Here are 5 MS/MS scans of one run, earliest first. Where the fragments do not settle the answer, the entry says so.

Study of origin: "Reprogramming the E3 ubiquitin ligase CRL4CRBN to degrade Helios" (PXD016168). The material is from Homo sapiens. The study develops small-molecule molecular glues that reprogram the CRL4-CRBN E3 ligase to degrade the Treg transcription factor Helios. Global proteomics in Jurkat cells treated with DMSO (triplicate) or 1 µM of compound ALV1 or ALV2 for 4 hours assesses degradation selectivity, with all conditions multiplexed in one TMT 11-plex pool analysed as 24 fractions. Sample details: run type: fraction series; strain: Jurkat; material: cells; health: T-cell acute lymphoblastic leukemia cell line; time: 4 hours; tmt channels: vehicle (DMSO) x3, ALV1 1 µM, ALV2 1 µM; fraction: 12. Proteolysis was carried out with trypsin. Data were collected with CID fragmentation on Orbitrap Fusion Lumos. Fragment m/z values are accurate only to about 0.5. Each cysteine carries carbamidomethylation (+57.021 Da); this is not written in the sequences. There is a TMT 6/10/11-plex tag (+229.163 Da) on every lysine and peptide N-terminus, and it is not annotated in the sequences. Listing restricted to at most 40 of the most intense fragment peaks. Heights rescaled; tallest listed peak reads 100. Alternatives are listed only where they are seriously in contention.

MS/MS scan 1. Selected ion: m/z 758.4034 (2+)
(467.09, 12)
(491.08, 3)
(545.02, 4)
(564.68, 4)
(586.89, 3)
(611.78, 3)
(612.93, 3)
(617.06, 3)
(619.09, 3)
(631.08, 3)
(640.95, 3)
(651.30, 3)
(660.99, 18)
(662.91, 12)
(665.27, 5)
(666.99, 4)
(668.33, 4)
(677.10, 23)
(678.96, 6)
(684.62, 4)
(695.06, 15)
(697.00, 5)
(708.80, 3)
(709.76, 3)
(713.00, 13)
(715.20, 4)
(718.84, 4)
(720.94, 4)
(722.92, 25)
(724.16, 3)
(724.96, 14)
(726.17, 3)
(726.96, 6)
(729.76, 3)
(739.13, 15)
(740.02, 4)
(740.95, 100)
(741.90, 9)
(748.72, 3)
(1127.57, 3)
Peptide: unknown

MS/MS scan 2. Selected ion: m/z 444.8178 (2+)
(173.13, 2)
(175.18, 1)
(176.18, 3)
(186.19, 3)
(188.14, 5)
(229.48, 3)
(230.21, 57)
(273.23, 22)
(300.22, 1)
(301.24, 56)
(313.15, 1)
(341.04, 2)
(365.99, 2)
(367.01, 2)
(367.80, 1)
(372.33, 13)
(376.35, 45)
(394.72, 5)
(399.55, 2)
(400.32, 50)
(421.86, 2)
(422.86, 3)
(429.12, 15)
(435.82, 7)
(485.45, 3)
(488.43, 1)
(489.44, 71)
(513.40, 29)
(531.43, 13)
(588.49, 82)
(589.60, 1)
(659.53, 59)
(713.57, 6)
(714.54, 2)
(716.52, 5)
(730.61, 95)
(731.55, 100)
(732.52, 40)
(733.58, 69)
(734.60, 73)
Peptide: no peptide assigned

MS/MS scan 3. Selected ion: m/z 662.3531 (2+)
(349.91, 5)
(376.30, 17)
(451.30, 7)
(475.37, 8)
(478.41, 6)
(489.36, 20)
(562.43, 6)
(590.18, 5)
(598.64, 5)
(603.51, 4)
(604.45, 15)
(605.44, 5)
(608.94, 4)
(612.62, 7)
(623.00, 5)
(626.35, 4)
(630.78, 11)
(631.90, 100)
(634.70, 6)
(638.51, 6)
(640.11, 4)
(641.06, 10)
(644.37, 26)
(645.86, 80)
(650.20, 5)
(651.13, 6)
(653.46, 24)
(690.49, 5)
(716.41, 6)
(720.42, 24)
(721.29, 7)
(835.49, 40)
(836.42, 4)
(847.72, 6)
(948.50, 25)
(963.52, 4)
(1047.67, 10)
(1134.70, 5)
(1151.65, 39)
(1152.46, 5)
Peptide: MNEQSEK
Confidence: less likely
Fragment assignments:
376.30	y1
475.37	b2
604.45	b3
605.44	b3 M+1
653.46	parent-H2O 2+
720.42	y4
721.29	y4 M+1
948.50	b6
963.52	y6

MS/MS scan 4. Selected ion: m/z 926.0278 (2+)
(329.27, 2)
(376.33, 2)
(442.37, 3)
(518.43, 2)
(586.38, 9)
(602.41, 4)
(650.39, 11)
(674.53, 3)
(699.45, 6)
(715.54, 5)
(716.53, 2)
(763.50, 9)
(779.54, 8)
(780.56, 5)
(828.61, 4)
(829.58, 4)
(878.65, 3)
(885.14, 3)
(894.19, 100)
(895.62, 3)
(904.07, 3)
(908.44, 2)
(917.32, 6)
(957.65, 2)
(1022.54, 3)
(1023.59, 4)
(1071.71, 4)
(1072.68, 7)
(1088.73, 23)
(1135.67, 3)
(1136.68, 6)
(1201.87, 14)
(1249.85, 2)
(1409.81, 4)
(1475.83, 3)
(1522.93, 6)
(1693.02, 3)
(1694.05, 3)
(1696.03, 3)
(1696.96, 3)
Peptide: VLCIIQDTTNSK picked at isotope +1
Confidence: highly likely
Fragment assignments:
329.27	b1
376.33	y1
442.37	b2
602.41	b3
715.54	b4
716.53	b4 M+1
779.54	y5
780.56	y5 M+1
828.61	b5
1022.54	y7
1071.71	b7
1135.67	y8

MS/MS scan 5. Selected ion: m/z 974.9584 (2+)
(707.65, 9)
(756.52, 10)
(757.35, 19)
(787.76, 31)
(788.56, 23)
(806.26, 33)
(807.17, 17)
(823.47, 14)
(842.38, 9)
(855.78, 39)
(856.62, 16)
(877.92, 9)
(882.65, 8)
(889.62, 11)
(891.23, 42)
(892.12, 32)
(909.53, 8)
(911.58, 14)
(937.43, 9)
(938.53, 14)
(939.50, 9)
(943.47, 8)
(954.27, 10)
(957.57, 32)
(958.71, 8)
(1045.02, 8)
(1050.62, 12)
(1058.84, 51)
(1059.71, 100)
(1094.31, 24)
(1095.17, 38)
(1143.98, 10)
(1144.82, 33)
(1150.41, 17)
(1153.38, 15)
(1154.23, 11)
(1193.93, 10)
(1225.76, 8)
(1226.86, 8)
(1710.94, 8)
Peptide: unknown